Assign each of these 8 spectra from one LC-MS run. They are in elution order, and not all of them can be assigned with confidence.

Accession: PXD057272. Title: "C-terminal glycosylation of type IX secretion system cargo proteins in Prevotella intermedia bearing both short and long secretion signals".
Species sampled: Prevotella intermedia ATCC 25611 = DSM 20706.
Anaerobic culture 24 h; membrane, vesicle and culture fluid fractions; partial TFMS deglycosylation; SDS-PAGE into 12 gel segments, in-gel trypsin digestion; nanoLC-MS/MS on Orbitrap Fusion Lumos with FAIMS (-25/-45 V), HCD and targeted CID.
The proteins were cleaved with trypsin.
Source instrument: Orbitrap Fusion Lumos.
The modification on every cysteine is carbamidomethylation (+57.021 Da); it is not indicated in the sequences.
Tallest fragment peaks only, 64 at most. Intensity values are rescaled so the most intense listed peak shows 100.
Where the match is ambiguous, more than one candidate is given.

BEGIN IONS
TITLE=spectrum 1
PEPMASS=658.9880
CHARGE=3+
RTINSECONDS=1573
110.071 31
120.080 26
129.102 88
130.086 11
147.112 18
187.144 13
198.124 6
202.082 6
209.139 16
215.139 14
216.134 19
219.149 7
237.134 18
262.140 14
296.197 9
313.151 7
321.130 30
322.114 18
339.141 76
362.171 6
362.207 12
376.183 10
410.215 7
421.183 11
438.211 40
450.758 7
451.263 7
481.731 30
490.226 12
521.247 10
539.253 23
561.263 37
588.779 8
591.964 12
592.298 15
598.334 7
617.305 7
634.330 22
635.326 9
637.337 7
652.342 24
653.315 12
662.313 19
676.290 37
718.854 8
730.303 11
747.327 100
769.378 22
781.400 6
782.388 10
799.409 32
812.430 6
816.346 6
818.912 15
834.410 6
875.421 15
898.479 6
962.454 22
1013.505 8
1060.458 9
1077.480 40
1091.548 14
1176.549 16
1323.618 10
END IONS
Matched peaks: {"147.112": "y1 +K", "262.140": "y2 +D", "376.183": "y3 +N", "490.226": "y4 +N", "561.263": "y5 +A", "676.290": "y6 +D", "747.327": "y7 +A", "875.421": "y8 +K", "962.454": "y9 +S", "481.731": "y9++", "1077.480": "y10 +D", "1176.549": "y11 +V", "588.779": "y11++", "1323.618": "y12 +F", "662.313": "y12++", "718.854": "y13++ +L", "769.378": "y14++ +T", "818.912": "y15++ +V", "591.964": "y16+++ +H", "202.082": "b2 +SN", "339.141": "b3 +H", "438.211": "b4 +V", "539.253": "b5 +T", "652.342": "b6 +L", "799.409": "b7 +F", "898.479": "b8 +V", "1013.505": "b9 +D", "129.102": "y1-H2O", "130.086": "y1-NH3", "730.303": "y7-NH3", "1060.458": "y10-NH3", "321.130": "b3-H2O", "322.114": "b3-NH3", "421.183": "b4-NH3", "521.247": "b5-H2O", "634.330": "b6-H2O", "781.400": "b7-H2O", "782.388": "b7-NH3", "410.215": "a4", "653.315": "parent-NH3+++", "187.144": "internal TL-CO", "198.124": "internal SK-H2O", "209.139": "internal HV-CO", "215.139": "internal TL", "216.134": "internal SK", "237.134": "internal HV", "362.171": "internal FVD", "362.207": "internal TLF", "451.263": "internal HVTL", "110.071": "imm H", "120.080": "imm F", "592.298": "y16+++ isotope"}
Match: SNHVTLFVDSKADANNDK
Certainty: almost certain
Explained intensity: 92%
Source protein: Large ribosomal subunit protein uL22 (rplV, A0A0H5B632)
Protein's organism: Prevotella intermedia

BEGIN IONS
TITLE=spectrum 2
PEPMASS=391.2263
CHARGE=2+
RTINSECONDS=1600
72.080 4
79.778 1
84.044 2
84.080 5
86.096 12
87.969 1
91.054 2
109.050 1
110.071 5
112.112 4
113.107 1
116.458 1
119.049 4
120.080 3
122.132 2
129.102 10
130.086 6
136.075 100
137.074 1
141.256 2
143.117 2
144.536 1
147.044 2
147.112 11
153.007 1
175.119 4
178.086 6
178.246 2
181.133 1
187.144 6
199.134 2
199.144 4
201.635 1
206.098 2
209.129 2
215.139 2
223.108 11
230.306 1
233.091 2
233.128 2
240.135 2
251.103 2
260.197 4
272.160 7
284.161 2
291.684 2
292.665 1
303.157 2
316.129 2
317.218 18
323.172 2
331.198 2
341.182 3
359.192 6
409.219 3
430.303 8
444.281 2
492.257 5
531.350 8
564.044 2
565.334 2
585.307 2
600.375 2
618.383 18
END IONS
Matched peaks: {"147.112": "y1 +K", "260.197": "y2 +L", "317.218": "y3 +G", "430.303": "y4 +I", "531.350": "y5 +T", "618.383": "y6 +S", "251.103": "b2 +YS", "129.102": "y1-H2O", "130.086": "y1-NH3", "600.375": "y6-H2O", "233.091": "b2-H2O", "223.108": "a2", "187.144": "internal TI-CO", "215.139": "internal TI", "272.160": "internal TIG", "359.192": "internal STIG", "84.080": "imm K-NH3", "86.096": "imm L/I", "136.075": "imm Y"}
Match: YSTIGLK
Certainty: almost certain
Explained intensity: 71%

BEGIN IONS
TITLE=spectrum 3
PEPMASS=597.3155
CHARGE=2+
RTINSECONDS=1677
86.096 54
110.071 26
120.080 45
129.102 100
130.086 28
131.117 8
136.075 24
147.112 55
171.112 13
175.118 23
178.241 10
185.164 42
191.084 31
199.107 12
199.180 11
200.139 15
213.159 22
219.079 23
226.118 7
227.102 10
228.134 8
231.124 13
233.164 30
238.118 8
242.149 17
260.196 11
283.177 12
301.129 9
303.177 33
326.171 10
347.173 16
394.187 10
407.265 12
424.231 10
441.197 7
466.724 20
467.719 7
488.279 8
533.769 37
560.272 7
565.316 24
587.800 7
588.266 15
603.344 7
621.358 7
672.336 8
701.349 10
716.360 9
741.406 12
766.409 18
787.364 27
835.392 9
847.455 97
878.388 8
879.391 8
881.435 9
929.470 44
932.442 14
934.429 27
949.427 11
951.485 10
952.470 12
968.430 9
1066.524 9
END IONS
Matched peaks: {"147.112": "y1 +K", "260.196": "y2 +I", "407.265": "y3 +F", "621.358": "y5 +VD", "847.455": "y7 +PE", "424.231": "y7++", "488.279": "y8++ +K", "219.079": "b2 +M[Oxidation]A", "347.173": "b3 +K", "672.336": "b6 +PEV", "787.364": "b7 +D", "394.187": "b7++", "934.429": "b8 +F", "467.719": "b8++", "129.102": "y1-H2O", "130.086": "y1-NH3", "603.344": "y5-H2O", "283.177": "b3-CH4SO", "191.084": "a2", "565.316": "parent-CH4SO++", "326.171": "internal PEV", "441.197": "internal PEVD", "588.266": "internal PEVDF", "701.349": "internal PEVDFI", "86.096": "imm L/I", "120.080": "imm F"}
Match: M[Oxidation]AKPEVDFIK
Certainty: almost certain
Explained intensity: 53%

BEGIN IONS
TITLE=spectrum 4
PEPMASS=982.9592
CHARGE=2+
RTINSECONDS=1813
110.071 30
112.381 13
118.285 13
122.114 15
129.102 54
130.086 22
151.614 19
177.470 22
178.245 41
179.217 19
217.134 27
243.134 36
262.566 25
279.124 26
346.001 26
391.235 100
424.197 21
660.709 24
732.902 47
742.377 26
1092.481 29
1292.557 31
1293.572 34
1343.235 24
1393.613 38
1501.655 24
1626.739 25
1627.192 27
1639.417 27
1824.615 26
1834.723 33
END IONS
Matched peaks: {"391.235": "y3 +PFK", "1292.557": "y11", "1393.613": "y12 +T", "129.102": "y1-H2O", "130.086": "y1-NH3"}
Match: KLDSQTGEAEEQEEPFK
Certainty: about even

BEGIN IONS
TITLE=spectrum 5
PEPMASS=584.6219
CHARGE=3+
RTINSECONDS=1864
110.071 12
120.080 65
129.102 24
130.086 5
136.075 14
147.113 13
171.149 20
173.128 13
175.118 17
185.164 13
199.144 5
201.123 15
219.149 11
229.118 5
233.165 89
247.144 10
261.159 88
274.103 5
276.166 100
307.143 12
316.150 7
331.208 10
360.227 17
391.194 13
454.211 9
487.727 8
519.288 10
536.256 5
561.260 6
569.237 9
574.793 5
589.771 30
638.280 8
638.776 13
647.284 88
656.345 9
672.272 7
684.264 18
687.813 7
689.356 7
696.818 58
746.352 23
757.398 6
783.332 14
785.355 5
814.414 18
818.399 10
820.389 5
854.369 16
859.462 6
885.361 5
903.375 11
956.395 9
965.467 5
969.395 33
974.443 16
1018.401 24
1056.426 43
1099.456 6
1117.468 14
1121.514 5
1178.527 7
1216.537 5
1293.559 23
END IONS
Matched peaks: {"175.118": "y1 +R", "276.166": "y2 +T", "391.194": "y3 +D", "519.288": "y4 +K", "656.345": "y5 +H", "757.398": "y6 +T", "814.414": "y7 +G", "974.443": "y8 +C", "487.727": "y8++", "1121.514": "y9 +F", "561.260": "y9++", "1178.527": "y10 +G", "589.771": "y10++", "1293.559": "y11 +D", "647.284": "y11++", "696.818": "y12++ +V", "746.352": "y13++ +V", "261.159": "b2 +LF", "360.227": "b3 +V", "638.280": "y11-H2O++", "638.776": "y11-NH3++", "687.813": "y12-H2O++", "233.165": "a2", "171.149": "internal VV-CO", "199.144": "internal VV", "219.149": "internal FV-CO", "247.144": "internal FV", "110.071": "imm H", "120.080": "imm F"}
Match: LFVVDGFCGTHKDTR
Certainty: almost certain
Explained intensity: 66%
Source protein: Phosphoenolpyruvate carboxykinase (ATP) (pckA, A0A2D3L7E1)
Protein's organism: Prevotella intermedia
Likely interfering peptide: ISDAVDDFCK, charge 2, m/z 585.26; its peaks: y1 147.113, b2 201.123, y2 307.143, b3 316.150, y3 454.211, y4 569.237, y5 684.264, y6 783.332, y7 854.369, y8 969.395, y9 1056.426

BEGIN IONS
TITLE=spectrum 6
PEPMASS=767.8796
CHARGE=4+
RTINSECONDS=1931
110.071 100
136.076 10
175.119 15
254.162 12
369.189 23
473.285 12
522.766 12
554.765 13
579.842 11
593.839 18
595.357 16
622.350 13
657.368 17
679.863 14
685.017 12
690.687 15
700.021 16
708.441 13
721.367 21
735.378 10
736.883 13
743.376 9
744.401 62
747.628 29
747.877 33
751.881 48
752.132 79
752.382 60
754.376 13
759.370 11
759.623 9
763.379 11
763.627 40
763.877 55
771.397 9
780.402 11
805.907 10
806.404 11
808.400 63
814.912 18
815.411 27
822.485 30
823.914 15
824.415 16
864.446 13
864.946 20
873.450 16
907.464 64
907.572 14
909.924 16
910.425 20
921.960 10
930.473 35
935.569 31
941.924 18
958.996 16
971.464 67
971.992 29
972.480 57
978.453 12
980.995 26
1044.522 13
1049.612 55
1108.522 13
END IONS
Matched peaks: {"175.119": "y1 +R", "721.367": "y7", "808.400": "y8 +S", "971.464": "y9 +Y", "1108.522": "y10 +H", "554.765": "y10++", "941.924": "y18++", "254.162": "b2 +RP", "369.189": "b3 +D", "595.357": "b5 +LI", "708.441": "b6 +L", "822.485": "b8 +GG", "935.569": "b9 +I", "1049.612": "b10 +N", "593.839": "b11++ +H", "622.350": "b12++ +G", "679.863": "b13++ +D", "736.883": "b14++ +N", "780.402": "b15++ +S", "823.914": "b16++ +S", "873.450": "b17++ +V", "930.473": "b18++ +N", "980.995": "b19++ +T", "700.021": "b20+++ +H", "754.376": "b21+++ +Y", "657.368": "y7-CH4SO", "744.401": "y8-CH4SO", "907.464": "y9-CH4SO", "1044.522": "y10-CH4SO", "522.766": "y10-CH4SO++", "909.924": "y18-CH4SO++", "771.397": "b15-H2O++", "814.912": "b16-H2O++", "815.411": "b16-NH3++", "864.446": "b17-H2O++", "864.946": "b17-NH3++", "921.960": "b18-NH3++", "971.992": "b19-H2O++", "972.480": "b19-NH3++", "907.572": "a9", "751.881": "parent-CH4SO++++", "763.379": "parent-H2O++++", "763.627": "parent-NH3++++", "110.071": "imm H", "136.076": "imm Y", "752.132": "parent-CH4SO++++ isotope", "752.382": "parent-CH4SO++++ 2nd isotope", "763.877": "parent-NH3++++ isotope", "824.415": "b16++ isotope", "910.425": "y18-CH4SO++ isotope"}
Match: RPDLILGGINHGDNSSVNTHYSGTM[Oxidation]GIAR
Certainty: almost certain
Explained intensity: 88%
Source protein: 5'-nucleotidase SurE (surE, A0A1P8JMH6)
Protein's organism: Prevotella intermedia

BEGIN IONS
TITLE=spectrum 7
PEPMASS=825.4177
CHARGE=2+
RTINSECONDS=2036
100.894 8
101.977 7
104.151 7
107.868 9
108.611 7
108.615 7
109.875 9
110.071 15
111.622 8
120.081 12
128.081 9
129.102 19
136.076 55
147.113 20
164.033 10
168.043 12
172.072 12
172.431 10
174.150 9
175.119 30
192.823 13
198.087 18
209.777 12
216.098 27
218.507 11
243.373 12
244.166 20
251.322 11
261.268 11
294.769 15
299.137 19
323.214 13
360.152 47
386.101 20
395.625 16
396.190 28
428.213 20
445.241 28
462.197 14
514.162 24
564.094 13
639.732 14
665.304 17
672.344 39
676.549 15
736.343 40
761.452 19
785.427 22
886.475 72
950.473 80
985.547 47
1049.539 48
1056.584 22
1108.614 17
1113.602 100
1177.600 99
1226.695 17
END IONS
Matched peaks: {"175.119": "y1 +R", "665.304": "y6", "736.343": "y7 +A", "950.473": "y9 +TI", "1049.539": "y10 +V", "1177.600": "y12 +GA", "360.152": "b4", "672.344": "y7-CH4SO", "785.427": "y8-CH4SO", "886.475": "y9-CH4SO", "985.547": "y10-CH4SO", "1056.584": "y11-CH4SO", "1113.602": "y12-CH4SO"}
Match: STNGLGAVTIATNM[Oxidation]AGR
Certainty: highly likely
Explained intensity: 50%
Source protein: Protein translocase subunit SecA (secA, A0A0T7APW0)
Protein's organism: Prevotella intermedia

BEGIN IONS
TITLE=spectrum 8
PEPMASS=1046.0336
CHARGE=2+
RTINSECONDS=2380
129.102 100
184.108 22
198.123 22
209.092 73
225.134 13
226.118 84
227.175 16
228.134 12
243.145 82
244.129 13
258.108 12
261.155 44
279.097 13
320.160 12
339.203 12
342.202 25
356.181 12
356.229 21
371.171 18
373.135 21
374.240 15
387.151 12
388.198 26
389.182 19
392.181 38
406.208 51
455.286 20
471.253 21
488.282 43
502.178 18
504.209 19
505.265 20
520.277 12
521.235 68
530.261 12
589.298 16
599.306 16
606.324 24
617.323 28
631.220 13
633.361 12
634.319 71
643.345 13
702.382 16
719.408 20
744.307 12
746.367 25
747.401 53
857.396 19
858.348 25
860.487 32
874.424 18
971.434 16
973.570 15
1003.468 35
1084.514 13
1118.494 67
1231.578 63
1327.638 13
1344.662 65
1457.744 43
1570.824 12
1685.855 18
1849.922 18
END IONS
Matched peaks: {"261.155": "y2 +NK", "374.240": "y3 +L", "488.282": "y4 +N", "617.323": "y5 +E", "746.367": "y6 +E", "874.424": "y7 +Q", "1003.468": "y8 +E", "1118.494": "y9 +D", "1231.578": "y10 +I", "1344.662": "y11 +L", "1457.744": "y12 +I", "1570.824": "y13 +I", "1685.855": "y14 +D", "243.145": "b2 +NK", "406.208": "b3 +Y", "521.235": "b4 +D", "634.319": "b5 +I", "747.401": "b6 +I", "860.487": "b7 +L", "973.570": "b8 +I", "129.102": "y1-H2O", "244.129": "y2-NH3", "356.229": "y3-H2O", "471.253": "y4-NH3", "857.396": "y7-NH3", "1327.638": "y11-NH3", "225.134": "b2-H2O", "226.118": "b2-NH3", "388.198": "b3-H2O", "389.182": "b3-NH3", "504.209": "b4-NH3", "606.324": "a5", "719.408": "a6", "227.175": "internal II", "228.134": "internal NL", "258.108": "internal EQ", "279.097": "internal YD", "342.202": "internal DII", "373.135": "internal DEQ", "387.151": "internal EQE", "392.181": "internal YDI", "455.286": "internal DIIL", "502.178": "internal DEQE", "505.265": "internal YDII", "520.277": "internal KYDI"}
Match: NKYDIILIDEQEENLNK
Certainty: almost certain
Explained intensity: 81%